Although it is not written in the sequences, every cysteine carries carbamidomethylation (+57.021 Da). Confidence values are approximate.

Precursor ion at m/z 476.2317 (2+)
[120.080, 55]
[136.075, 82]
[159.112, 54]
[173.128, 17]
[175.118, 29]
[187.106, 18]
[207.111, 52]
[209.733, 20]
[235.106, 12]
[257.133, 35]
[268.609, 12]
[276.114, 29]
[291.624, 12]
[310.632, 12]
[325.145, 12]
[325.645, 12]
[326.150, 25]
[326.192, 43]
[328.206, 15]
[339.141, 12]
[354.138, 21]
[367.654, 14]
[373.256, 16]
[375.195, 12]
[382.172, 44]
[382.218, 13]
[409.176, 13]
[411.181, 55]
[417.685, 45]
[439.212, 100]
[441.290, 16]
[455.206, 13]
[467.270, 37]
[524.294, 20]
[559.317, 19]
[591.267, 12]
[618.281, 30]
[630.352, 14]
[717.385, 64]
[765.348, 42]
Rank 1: SVFGADAER [98%]
Theoretical neutral mass: 950.4458 Da; Error: +3.2 ppm; Explained intensity: 21%; Measured neutral mass: 950.449 Da; Residues the ladder does not order: S1-V2, G4-D6, A7-E8
Interpreted peaks: 120.080 -> imm F; 159.112 -> a2; 765.348 -> y7; 618.281 -> y6; 175.118 -> y1; 187.106 -> b2; 375.195 -> y3

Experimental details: Digest: trypsin. These spectra were measured on Q Exactive HF-X.